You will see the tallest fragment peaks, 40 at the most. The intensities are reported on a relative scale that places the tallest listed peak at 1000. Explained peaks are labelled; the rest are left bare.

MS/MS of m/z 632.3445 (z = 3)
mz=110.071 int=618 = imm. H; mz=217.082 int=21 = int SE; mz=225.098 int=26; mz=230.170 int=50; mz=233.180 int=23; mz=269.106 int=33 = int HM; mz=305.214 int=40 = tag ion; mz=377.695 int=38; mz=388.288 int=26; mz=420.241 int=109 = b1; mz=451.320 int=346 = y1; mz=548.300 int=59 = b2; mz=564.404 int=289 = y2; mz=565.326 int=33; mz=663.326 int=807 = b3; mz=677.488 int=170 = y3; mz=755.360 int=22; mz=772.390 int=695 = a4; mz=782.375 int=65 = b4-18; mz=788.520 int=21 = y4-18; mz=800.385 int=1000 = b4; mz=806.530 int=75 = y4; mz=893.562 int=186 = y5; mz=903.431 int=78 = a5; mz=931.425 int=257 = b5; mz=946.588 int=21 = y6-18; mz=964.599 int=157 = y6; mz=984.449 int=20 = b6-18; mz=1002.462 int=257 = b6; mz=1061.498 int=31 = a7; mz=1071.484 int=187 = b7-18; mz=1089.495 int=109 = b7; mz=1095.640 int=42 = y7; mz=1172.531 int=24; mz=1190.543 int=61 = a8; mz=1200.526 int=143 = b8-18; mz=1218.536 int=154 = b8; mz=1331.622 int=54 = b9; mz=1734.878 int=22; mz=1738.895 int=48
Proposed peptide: [TMTpro]-DQDHMASELLK[TMTpro] (firm)
Modifications: a TMTpro tag on the N-terminus and a TMTpro tag on K11
Precursor mass error: +0.1 ppm
Share of listed intensity explained: 95%
Bonds covered: 10 of 10
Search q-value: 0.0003
Protein's organism: Rattus norvegicus
Neutral mass: 1894.012 Da
Order not shown by the fragments: none

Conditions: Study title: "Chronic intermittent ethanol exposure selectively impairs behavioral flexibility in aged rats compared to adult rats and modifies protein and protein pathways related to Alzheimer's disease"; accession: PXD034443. Species: Rattus norvegicus. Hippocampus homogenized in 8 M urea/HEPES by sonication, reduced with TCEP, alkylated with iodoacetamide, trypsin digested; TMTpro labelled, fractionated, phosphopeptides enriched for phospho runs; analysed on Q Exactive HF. Sample conditions: material: hippocampus; time: young adult (8 weeks old at start); tmt mix: ethanol gavage and water gavage rats; fraction: 18. Proteins were subjected to digestion with trypsin. MS/MS acquired on Q Exactive HF.